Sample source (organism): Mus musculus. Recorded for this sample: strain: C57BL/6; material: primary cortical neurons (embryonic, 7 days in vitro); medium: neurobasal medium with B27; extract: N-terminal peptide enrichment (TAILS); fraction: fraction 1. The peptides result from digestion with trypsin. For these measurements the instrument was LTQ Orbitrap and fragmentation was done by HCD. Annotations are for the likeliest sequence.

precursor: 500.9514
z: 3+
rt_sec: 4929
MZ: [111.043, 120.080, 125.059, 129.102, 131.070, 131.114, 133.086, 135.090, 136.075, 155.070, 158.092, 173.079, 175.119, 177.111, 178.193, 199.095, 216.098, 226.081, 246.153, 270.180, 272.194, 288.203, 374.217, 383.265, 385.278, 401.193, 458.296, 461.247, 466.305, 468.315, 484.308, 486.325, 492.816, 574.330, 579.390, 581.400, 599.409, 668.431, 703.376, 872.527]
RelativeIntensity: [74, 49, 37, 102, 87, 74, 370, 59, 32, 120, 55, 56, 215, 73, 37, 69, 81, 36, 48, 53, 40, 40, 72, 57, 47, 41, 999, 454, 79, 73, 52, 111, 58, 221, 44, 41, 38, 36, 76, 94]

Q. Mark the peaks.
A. 175.119 is y1 +R, 246.153 is y2 +A, 374.217 is y3 +Q, 461.247 is y4 +S, 574.330 is y5 +L, 703.376 is y6 +E, 270.180 is b2 +(+28.03)-QL, 383.265 is b3 +L, 484.308 is b4 +T, 158.092 is y1-NH3, 466.305 is b4-H2O, 579.390 is b5-H2O, 129.102 is a1

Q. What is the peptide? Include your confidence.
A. (+28.03)-QLLTLSNELSQAR [0.90]

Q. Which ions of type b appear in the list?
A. b2, b3 and b4.

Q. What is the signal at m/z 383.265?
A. mz=383.265; ion=b3; description=the first 3 residues (QLL), charge 1+